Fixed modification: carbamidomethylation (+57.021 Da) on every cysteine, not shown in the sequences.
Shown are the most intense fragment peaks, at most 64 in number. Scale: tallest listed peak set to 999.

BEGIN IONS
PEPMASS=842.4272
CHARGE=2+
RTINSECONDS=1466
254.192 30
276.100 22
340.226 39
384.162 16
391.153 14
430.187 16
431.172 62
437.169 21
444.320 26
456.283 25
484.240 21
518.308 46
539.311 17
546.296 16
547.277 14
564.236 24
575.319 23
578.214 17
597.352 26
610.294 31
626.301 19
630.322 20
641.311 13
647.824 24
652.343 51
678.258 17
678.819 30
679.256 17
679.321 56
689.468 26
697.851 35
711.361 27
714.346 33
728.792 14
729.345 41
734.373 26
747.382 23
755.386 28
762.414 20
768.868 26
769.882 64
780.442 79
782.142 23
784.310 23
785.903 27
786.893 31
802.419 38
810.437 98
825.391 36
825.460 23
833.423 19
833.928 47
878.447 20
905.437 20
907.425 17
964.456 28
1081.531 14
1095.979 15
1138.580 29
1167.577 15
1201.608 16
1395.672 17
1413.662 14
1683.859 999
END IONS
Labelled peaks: y6 (652.34) | y7 +K (780.44) | y9 +WD (1081.53) | y10 +G (1138.58) | y12++ +M[+15.9949]A (678.82) | y13++ +T (729.35) | y14++ +L (785.90) | b5 (546.30) | y7-H2O (762.41) | y8-NH3 (878.45) | prec-CH4SO++ (810.44) | prec-H2O++ (833.42) | prec-NH3++ (833.93) | prec (1683.86)
Candidate sequences: {"LLTM[+15.9949]AGWDKPAEHAK": "probable, 90%"}
Modified residues: oxidation on M4
Error: -3.1 ppm
Intensity explained: 54%
Bonds covered: 7 of 14
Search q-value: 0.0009
Source protein: Zinc metalloprotease (CCNA_03619, A0A0H3CCN8)
Location: 238-252
Protein's organism: Caulobacter vibrioides
Observed mass: 1682.840 Da

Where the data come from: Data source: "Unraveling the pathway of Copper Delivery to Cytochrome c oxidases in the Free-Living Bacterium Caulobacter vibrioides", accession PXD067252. The origin of the sample is Caulobacter vibrioides NA1000. The sample: strain: NA1000; material: whole cells. The proteins were cleaved with trypsin. Note that the instrument was timsTOF Pro.